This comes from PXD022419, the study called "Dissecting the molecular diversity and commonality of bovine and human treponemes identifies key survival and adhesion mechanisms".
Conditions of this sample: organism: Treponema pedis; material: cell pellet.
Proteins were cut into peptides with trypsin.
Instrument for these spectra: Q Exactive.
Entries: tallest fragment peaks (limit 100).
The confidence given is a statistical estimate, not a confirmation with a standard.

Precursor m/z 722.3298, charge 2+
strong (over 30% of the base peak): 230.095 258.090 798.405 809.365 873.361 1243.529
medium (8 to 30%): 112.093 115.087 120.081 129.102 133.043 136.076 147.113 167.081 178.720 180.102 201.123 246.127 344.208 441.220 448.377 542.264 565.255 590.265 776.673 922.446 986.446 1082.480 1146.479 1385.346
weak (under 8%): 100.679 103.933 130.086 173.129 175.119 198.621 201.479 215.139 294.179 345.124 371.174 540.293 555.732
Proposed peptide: LSPC[Carbamidomethyl]LSDETM[Oxidation]FK [0.99]
Backbone bonds with an ion: 8 of 11 | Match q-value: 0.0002 | Precursor neutral mass: 1442.645 Da
Peak assignments: y1 at 147.11; y2 at 294.18; y3 at 441.22; y4 at 542.26; y7 at 873.36; y8 at 986.45; y9 at 1146.48; y10 at 1243.53; b2 at 201.12; y1-H2O at 129.10; y1-NH3 at 130.09; y7-CH4SO at 809.37; y8-CH4SO at 922.45; y9-CH4SO at 1082.48; a2 at 173.13; internal SPC[Carbamidomethyl] at 345.12; internal PC[Carbamidomethyl]L at 371.17; F immonium at 120.08; C(cam) immonium at 133.04